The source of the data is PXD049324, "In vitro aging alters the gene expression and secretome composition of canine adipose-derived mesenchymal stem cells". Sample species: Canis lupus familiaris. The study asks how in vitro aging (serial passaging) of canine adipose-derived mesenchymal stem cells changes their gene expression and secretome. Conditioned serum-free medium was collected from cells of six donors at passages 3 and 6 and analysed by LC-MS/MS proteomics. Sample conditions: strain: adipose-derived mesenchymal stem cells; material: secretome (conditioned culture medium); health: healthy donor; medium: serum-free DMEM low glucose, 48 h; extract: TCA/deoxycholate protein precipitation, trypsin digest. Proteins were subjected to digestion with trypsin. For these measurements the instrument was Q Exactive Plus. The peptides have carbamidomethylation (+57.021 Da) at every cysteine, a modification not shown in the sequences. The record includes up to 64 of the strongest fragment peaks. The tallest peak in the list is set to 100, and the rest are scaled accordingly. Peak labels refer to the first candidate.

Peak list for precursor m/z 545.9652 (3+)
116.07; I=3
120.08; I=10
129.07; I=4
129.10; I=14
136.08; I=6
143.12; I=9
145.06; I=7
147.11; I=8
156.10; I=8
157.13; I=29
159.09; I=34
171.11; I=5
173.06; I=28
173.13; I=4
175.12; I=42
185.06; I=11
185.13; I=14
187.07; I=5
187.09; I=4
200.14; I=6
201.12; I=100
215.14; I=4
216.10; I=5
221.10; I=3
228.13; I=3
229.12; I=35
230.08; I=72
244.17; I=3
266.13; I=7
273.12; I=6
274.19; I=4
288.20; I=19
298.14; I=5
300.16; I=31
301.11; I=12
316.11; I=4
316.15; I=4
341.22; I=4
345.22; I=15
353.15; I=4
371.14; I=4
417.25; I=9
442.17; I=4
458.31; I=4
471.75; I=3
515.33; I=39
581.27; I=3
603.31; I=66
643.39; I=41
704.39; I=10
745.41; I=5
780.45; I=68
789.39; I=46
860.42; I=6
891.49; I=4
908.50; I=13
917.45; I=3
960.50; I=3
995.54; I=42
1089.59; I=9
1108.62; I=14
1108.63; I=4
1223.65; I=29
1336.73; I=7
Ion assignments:
- a2, 201.12
- y7, 780.45
- y9, 995.54
- y1, 175.12
- y6, 643.39
- y5, 515.33
- b2, 229.12
- b3, 300.16
- y11, 1223.65
- internal AL-CO, 157.13
- y3, 345.22
- y10, 1108.62
- internal AL, 185.13
- y8, 908.50
- y13^2+, 704.39
- internal VA-CO, 143.12
- internal QH, 266.13
- y12, 1336.73
- y14-NH3^2+, 745.41
- internal VA, 171.11
- internal SQ, 216.10
- y2, 274.19
- y8-NH3, 891.49
- y4, 458.31
- internal GIAV, 341.22
- internal SQH, 353.15
Rank 1: EVALDLSQHQGIAVR
Estimated probability: 98%
Lower-ranked matches: -
Monoisotopic mass: 1634.8740 Da; Share of listed intensity explained: 56%; Bonds covered: 13 of 14; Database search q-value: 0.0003; Protein match: Sulfhydryl oxidase (QSOX1, A0A8C0PUZ8); Location: 200-214; Organism: Canis lupus; Order taken from the database: E1-V2
Probable co-eluting peptide: DGGAWGEELR (2+), giving b2 173.06, b3 230.08, y2 288.20, b4 301.11, y3 417.25, y5 603.31, y6 789.39, y7 860.42, y8 917.45